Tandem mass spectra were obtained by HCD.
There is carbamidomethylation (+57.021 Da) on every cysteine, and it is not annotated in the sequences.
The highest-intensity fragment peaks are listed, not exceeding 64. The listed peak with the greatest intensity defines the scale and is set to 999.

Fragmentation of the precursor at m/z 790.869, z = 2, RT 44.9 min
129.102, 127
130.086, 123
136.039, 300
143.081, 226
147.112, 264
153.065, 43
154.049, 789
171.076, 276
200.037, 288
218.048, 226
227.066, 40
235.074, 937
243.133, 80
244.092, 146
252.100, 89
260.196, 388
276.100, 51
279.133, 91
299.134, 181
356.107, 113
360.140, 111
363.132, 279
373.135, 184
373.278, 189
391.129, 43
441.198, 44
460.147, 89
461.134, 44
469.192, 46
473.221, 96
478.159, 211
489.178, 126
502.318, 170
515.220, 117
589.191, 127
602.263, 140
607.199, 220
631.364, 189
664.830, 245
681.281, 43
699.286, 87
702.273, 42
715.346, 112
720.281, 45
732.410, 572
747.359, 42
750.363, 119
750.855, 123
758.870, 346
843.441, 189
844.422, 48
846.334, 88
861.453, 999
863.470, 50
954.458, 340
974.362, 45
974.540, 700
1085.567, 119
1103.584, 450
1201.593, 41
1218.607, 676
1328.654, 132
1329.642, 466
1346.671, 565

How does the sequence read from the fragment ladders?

The uncharged mass of the precursor at m/z 790.869 (2+) is 1579.723 Da.

y series | from C-terminus | start H2O + H+ (19.018):
y1 147.112: +128.094 = K
y2 260.196: +113.084 = L/I
y3 373.278: +113.082 = L/I
y4 502.318: +129.040 = E
y5 631.364: +129.046 = E
y6 732.410: +101.046 = T
y7 861.453: +129.043 = E
y8 974.540: +113.087 = L/I
y9 1103.584: +129.044 = E
y10 1218.607: +115.023 = D
y11 1346.671: +128.064 = Q
From the last y ion to the whole peptide (MH+): 234.06 = a mass that would fit M(+15.99) + S

The b ions, taken from the N-terminus, build up from a proton (1.007):
b2 235.074: +234.067 = a mass that would fit M(+15.99) + S
b3 363.132: +128.058 = Q
b4 478.159: +115.027 = D
b5 607.199: +129.040 = E
b6 720.281: +113.082 = L/I

That gives [gap 234.067]QDELETEELLK; these steps do not settle the rest. L stands for leucine or isoleucine, which have the same mass.

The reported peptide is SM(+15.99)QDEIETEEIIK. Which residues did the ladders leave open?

- SM(+15.99): calculated 234.067, observed 234.067
Whole peptide: calculated 1579.729 Da, measured 1579.723.

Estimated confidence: 0.99
Assigned peaks:
y7 861.453
b2 235.074
y8 974.540
y10 1218.607
y6 732.410
y11 1346.671
y11-NH3 1329.642
y9 1103.584
y2 260.196
precursor-CH4SO++ 758.870
b3 363.132
b2-CH4SO 171.076
y1 147.112
y11-H2O++ 664.830
b5 607.199
b4 478.159
y3 373.278
y7-H2O 843.441
y5 631.364
internal-QDE 373.135
b3-CH4SO 299.134
y4 502.318
internal-QD 244.092
y11-H2O 1328.654
b5-H2O 589.191
y1-H2O 129.102
internal-ETEE 489.178
y1-NH3 130.086
y9-H2O 1085.567
internal-ETE 360.140
internal-EIET 473.221
b4-H2O 460.147
internal-EI 243.133
internal-M(+15.99)Q 276.100
y7-NH3 844.422
b6 720.281
b4-NH3 461.134
internal-M(+15.99)QD 391.129
y12++ 747.359
b6-H2O 702.273